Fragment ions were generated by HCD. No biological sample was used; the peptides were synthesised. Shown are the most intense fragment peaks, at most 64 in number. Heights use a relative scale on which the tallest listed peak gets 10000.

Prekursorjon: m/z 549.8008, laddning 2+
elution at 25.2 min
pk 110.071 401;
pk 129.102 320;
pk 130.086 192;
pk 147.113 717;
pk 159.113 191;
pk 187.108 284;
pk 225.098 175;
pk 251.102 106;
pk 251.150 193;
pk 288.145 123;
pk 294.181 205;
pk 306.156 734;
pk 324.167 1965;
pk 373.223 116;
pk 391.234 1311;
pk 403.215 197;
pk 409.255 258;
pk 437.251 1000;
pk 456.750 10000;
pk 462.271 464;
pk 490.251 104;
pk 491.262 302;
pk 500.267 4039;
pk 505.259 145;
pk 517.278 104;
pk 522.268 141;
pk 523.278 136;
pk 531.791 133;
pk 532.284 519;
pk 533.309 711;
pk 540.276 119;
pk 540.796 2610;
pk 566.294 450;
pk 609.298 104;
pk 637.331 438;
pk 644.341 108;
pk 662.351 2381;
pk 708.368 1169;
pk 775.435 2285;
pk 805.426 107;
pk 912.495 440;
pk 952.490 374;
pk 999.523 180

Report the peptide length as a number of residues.
A total of 10 residues.

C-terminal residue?
Lysine, K.

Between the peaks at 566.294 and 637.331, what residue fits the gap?
The gap equals 71.037 and corresponds to alanine (A), which has a residue mass of 71.037.

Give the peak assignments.
- Imm-H, 110.071
- y1-H2O+, 129.102
- y1-NH3+, 130.086
- y1+, 147.113
- a2+, 159.113
- b2+, 187.108
- SH internal, 225.098
- HI internal, 251.150
- y2+, 294.181
- b3-H2O+, 306.156
- b3+, 324.167
- y3-H2O+, 373.223
- y3+, 391.234
- b8++, 403.215
- a4+, 409.255
- b4+, 437.251
- y8++, 456.750
- y4+, 462.271
- y9-H2O++, 491.262
- y9++, 500.267
- y5+, 533.309
- prec-H2O++, 540.796
- b5+, 566.294
- b6+, 637.331
- y6-H2O+, 644.341
- y6+, 662.351
- b7+, 708.368
- y7+, 775.435
- b8+, 805.426
- y8+, 912.495
- b9+, 952.490
- y9+, 999.523

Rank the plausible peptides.
VSHIEAAPFK
Certainty: near certain
Not ruled out: none

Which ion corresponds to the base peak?
It is y8++ at m/z 456.750: the last 8 residues (HIEAAPFK), charge 2+.

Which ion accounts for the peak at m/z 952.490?
For m/z 952.490, the assignment is b9+: the first 9 residues (VSHIEAAPF), charge 1+.

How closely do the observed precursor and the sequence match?
Theory gives m/z 549.8007; the error is then +0.1 ppm.

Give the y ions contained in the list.
y1, y2, y3, y4, y5, y6, y7, y8 and y9.